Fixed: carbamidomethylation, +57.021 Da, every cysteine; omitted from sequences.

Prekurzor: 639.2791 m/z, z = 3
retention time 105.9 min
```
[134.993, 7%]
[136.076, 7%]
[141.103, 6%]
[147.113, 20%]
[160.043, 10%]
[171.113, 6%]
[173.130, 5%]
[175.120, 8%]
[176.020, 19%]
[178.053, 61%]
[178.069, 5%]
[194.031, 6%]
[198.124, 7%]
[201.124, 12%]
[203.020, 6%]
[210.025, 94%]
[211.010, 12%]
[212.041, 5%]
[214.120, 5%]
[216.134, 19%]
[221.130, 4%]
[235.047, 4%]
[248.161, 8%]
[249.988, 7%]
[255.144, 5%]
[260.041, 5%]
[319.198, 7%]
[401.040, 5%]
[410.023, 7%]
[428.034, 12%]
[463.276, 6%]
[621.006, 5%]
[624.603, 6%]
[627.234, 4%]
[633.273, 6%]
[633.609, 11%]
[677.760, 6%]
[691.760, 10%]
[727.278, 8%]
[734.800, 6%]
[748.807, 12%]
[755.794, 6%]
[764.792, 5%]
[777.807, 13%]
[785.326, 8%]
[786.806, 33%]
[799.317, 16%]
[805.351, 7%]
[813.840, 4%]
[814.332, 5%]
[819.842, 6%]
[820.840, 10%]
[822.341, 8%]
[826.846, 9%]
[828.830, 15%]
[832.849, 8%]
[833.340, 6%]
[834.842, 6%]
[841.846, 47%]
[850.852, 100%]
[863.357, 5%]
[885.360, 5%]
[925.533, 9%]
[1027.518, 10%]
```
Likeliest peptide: SKGFGFVCFSSPEEATK and a calcium ion in place of two protons (+37.947 Da), position not fixed by the fragments
Conf.: 0.90
Not ruled out: none found
Observed mass: 1914.815 Da
Peak assignments: y1 at 147.113 | y2 at 248.161 | y3 at 319.198 | y7 at 799.317 | y13^2 at 748.807 | y14^2 at 822.341 | y15^2 at 850.852 | b2 at 216.134 | b13^2 at 734.800 | b15^2 at 834.842 | b16^2 at 885.360 | y15-18^2 at 841.846 | b2-18 at 198.124 | b3-18 at 255.144 | precursor-18^3 at 633.273 | precursor-17^3 at 633.609

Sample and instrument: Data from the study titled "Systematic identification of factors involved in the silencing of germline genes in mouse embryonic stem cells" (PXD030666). This one is from Mus musculus. Experimental condition: material: embryonic stem cells; genotype: Usp7 knockout; treatment: anti-USP7 immunoprecipitation; extract: USP7 immunoprecipitate. Protease for the digest: trypsin. Instrument of acquisition: Q Exactive Plus.